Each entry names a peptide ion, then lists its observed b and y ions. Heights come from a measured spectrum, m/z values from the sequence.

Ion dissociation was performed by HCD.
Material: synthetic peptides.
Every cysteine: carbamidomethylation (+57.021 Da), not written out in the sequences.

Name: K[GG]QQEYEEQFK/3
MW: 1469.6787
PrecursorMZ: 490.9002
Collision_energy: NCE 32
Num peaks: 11
147.113 41 y1
294.181 54 y2
371.204 41 b2
422.240 22 y3
499.262 61 b3
551.282 69 y4
628.305 66 b4
680.325 100 y5
791.368 16 b5
843.388 83 y6
972.431 23 y7

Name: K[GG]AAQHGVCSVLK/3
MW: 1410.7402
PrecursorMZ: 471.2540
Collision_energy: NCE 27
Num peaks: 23
147.113 42 y1
260.197 20 y2
314.182 6 b2
325.672 30 b5²⁺
354.183 14 b6²⁺
385.219 5 b3
403.717 6 b7²⁺
446.297 6 y4
450.242 48 y8²⁺
483.732 7 b8²⁺
513.278 11 b4
514.271 10 y9²⁺
527.248 22 b9²⁺
549.790 82 y10²⁺
576.783 19 b10²⁺
585.308 100 y11²⁺
606.328 36 y5
633.325 5 b11²⁺
705.396 19 y6
762.418 77 y7
899.477 20 y8
1053.489 3 b9
1152.558 7 b10

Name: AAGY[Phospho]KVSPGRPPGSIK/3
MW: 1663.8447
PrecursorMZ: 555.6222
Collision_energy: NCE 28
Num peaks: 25
143.081 17 b2
147.113 24 y1
200.103 3 b3
260.197 2 y2
406.243 2 y8²⁺
443.133 10 b4
454.769 26 y9²⁺
498.285 19 y10²⁺
534.255 16 b10²⁺
547.819 10 y11²⁺
571.228 1 b5
598.356 17 y6
611.867 18 y12²⁺
659.819 3 b13²⁺
670.296 8 b6
703.335 20 b14²⁺
733.382 10 y13²⁺
757.328 10 b7
759.877 24 b15²⁺
761.893 100 y14²⁺
797.411 17 y15²⁺
908.531 10 y9
995.563 9 y10
1067.503 3 b10
1094.632 1 y11

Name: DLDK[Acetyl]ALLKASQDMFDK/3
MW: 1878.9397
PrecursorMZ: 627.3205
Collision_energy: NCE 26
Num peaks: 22
147.113 3 y1
229.118 12 b2
262.140 3 y2
344.145 3 b3
409.208 2 y3
514.251 2 b4
535.253 8 y9²⁺
540.249 3 y4
585.288 3 b5
591.795 6 y10²⁺
648.337 12 y11²⁺
655.276 2 y5
683.855 29 y12²⁺
698.372 3 b6
768.908 20 y13²⁺
783.334 3 y6
811.456 2 b7
826.422 100 y14²⁺
870.366 6 y7
941.403 8 y8
1069.498 3 y9
1182.582 2 y10

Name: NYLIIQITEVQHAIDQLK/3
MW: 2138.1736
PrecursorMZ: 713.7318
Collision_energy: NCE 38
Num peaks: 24
147.113 21 y1
260.197 15 y2
278.114 66 b2
388.255 11 y3
391.198 100 b3
412.735 4 y7²⁺
503.282 22 y4
504.282 10 b4
526.298 5 y9²⁺
616.366 15 y5
617.366 4 b5
641.344 9 y11²⁺
687.404 21 y6
697.886 7 y12²⁺
761.915 3 y13²⁺
762.414 3 b13²⁺
818.457 7 y14²⁺
818.956 8 b14²⁺
824.462 29 y7
952.521 12 y8
1051.589 14 y9
1180.632 13 y10
1281.680 26 y11
1394.764 12 y12

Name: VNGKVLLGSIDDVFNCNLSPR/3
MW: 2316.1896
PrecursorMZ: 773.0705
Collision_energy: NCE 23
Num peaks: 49
175.119 5 y1
214.119 7 b2
272.172 82 y2
359.204 97 y3
373.684 4 y6²⁺
399.235 2 b4
430.706 14 y7²⁺
434.766 5 b9²⁺
472.288 11 y4
491.308 3 b10²⁺
498.303 7 b5
504.240 35 y8²⁺
548.822 9 b11²⁺
553.774 8 y9²⁺
586.331 20 y5
606.335 62 b12²⁺
611.288 3 y10²⁺
611.388 16 b6
655.869 22 b13²⁺
668.801 3 y11²⁺
724.472 26 b7
725.343 2 y12²⁺
729.404 9 b14²⁺
746.361 36 y6
768.859 2 y13²⁺
781.493 5 b8
786.425 8 b15²⁺
797.370 7 y14²⁺
853.912 3 y15²⁺
860.404 71 y7
866.440 8 b16²⁺
868.525 14 b9
910.454 2 y16²⁺
923.462 9 b17²⁺
980.004 32 b18²⁺
981.609 6 b10
1007.473 100 y8
1023.520 16 b19²⁺
1024.036 13 y18²⁺
1052.546 6 y19²⁺
1096.636 7 b11
1106.541 9 y9
1109.568 3 y20²⁺
1211.663 21 b12
1221.568 8 y10
1310.731 18 b13
1336.595 13 y11
1457.800 4 b14
1571.843 2 b15

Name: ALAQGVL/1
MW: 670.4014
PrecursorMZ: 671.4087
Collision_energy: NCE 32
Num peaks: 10
132.102 5 y1
185.128 44 b2
231.170 3 y2
256.166 30 b3
288.192 5 y3
384.224 35 b4
416.250 44 y4
441.246 54 b5
487.287 28 y5
540.314 100 b6